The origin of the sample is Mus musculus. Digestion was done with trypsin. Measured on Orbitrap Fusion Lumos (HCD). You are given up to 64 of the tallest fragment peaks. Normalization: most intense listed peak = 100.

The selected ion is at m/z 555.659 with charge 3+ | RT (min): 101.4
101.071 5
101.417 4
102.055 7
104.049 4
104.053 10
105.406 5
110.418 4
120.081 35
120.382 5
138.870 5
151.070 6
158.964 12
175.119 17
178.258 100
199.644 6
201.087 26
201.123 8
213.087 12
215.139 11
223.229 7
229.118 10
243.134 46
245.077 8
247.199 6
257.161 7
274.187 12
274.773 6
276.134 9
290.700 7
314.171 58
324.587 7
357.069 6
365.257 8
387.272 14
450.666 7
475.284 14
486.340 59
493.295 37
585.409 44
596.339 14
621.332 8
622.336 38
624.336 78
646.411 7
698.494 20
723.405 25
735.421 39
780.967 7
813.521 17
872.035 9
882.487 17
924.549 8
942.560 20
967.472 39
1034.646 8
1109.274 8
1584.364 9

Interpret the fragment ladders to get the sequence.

Precursor (3+) at m/z 555.659: neutral mass 1663.955 Da.

From the C-terminus, the y series, with water plus one proton (19.018) as its origin:
y1 175.119: +156.101 = R
y2 274.187: +99.068 = V
y3 387.272: +113.085 = L/I
y4 486.340: +99.068 = V
y5 585.409: +99.069 = V
y6 698.494: +113.085 = L/I
y7 813.521: +115.027 = D
y8 942.560: +129.039 = E
Difference between MH+ and the last y ion: 722.40 = a gap that this step does not resolve

b series, read from the N-terminus, beginning at a proton (1.007):
b2 493.295: +492.288 = possibly G + M, or S + T, after taking off the terminal +304.21
b3 624.336: +131.041 = M
b4 723.405: +99.069 = V
b6 967.472: +244.067 = possibly D + E

So far the sequence reads <492.288>MVEDLVVLVR, with masses in place of the unread parts. L is written for L/I.

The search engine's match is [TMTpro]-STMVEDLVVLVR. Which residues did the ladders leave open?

- [TMTpro]-ST: calculated 492.287, observed 492.288
Whole peptide: calculated 1663.950 Da, measured 1663.955.

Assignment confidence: 99%
Fragment ions: 175.12 y1 | 274.19 y2 | 387.27 y3 | 486.34 y4 | 585.41 y5 | 698.49 y6 | 813.52 y7 | 942.56 y8 | 493.30 b2 | 624.34 b3 | 723.41 b4 | 967.47 b6 | 257.16 y2-NH3 | 924.55 y8-H2O | 475.28 b2-H2O | 596.34 a3 | 201.12 internal VE-CO | 229.12 internal VE | 245.08 internal ED | 102.06 imm. E | 104.05 imm. M